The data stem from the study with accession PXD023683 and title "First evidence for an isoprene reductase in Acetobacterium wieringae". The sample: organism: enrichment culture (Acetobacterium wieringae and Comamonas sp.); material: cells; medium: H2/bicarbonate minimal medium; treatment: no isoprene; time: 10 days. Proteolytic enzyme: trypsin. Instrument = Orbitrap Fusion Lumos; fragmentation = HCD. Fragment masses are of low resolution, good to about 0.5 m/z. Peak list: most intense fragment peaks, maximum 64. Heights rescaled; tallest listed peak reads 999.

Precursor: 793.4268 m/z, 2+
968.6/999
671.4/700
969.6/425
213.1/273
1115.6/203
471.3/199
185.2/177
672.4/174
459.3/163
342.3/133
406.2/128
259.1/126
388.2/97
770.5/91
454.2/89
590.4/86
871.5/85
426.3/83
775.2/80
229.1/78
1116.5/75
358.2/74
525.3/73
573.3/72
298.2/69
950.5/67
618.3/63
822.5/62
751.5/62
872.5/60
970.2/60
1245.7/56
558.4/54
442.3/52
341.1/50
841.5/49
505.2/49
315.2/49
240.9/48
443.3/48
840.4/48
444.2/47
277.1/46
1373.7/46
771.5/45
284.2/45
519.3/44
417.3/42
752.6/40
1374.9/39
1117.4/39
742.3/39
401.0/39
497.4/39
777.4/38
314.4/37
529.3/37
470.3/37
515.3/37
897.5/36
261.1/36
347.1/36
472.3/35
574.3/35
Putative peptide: LVEEFPTVPDAGIAK [very high]
Monoisotopic mass: 1584.8399 Da
Share of listed intensity explained: 69%
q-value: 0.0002
Order taken from the database: L1-V2, G12-K15
Ions assigned: 185.2 -> a2, 213.1 -> b2, 342.3 -> b3, 388.2 -> y4, 442.3 -> y5-NH3, 454.2 -> b4-NH3, 459.3 -> y5, 471.3 -> b4, 472.3 -> b4 M+1, 558.4 -> y11^2, 574.3 -> y6, 590.4 -> a5, 618.3 -> b5, 671.4 -> y7, 672.4 -> y7 M+1, 770.5 -> y8, 771.5 -> y8 M+1, 871.5 -> y9, 872.5 -> y9 M+1, 897.5 -> b8-H2O, 950.5 -> y10-H2O, 968.6 -> y10, 969.6 -> y10 M+1, 1115.6 -> y11, 1116.5 -> y11 M+1, 1373.7 -> y13, 1374.9 -> y13 M+1